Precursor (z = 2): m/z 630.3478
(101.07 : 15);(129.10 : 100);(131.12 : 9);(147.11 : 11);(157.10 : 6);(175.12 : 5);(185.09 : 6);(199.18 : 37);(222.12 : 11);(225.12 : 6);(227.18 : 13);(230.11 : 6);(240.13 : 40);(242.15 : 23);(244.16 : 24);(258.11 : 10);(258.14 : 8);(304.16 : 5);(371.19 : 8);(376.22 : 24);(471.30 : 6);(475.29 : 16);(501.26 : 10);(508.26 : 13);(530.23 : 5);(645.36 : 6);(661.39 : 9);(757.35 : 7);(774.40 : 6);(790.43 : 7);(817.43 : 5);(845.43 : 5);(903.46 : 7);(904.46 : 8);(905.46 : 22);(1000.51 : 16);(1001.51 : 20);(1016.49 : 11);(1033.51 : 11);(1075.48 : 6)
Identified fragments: 101.07 immonium Q, 129.10 y1-H2O, 147.11 y1, 199.18 a2, 227.18 b2, 258.14 y2-NH3, 376.22 y3, 475.29 y4, 508.26 y9-H2O²⁺, 661.39 y6, 790.43 y7, 905.46 y8, 1016.49 y9-NH3, 1033.51 y9
Suggested sequence: ILQDESVVTQK [high]
Modifications: none
Chemical formula: C54H94N14O20
Theoretical neutral mass: 1258.6769 Da
Precursor error: +3.3 ppm
Explained intensity: 53%
Source protein: RE33833p (RpL7-like, Q8SYU2)
Protein positions: 26-36
Protein's organism: Drosophila melanogaster

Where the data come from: Sample source (organism): Drosophila melanogaster. The proteins had been digested by trypsin. The instrument was Q Exactive, and the fragmentation method was HCD.